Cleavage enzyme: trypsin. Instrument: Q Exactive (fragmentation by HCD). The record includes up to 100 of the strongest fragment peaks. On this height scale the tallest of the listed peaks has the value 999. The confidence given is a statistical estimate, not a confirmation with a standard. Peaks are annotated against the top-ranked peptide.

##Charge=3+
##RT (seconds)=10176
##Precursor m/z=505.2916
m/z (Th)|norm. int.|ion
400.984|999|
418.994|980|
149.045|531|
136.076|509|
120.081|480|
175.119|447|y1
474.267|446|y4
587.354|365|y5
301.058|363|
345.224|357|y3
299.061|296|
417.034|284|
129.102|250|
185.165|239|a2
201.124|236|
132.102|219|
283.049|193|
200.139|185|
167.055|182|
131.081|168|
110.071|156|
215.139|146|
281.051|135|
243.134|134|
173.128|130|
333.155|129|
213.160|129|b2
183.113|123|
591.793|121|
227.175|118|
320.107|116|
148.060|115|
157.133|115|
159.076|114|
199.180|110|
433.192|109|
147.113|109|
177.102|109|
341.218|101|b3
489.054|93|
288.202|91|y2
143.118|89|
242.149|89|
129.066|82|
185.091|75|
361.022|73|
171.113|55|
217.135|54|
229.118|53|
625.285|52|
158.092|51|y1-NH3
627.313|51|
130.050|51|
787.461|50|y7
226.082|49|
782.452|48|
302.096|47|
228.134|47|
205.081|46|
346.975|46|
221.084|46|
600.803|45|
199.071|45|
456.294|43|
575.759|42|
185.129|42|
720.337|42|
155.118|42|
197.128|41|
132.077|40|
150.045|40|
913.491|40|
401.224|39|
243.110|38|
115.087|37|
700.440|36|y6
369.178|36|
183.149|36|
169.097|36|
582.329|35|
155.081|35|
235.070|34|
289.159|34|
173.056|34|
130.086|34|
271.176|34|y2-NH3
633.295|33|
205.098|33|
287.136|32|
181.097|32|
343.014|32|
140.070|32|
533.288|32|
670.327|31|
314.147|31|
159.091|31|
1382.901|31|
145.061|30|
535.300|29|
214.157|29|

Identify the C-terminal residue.
The residue is arginine (R).

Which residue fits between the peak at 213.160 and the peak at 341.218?
Delta = 128.058; match: glutamine (Q) (residue mass 128.059).

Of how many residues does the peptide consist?
A total of 14 residues.

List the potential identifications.
1. VIQLGSESLLEGLR (99%)

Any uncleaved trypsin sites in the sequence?
None present.

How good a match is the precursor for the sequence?
The computed m/z is 505.2910; the error is therefore +1.2 ppm.

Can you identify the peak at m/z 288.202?
The peak at m/z 288.202 belongs to y2, i.e. the last 2 residues (LR), charge 1+.

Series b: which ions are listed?
b2 and b3.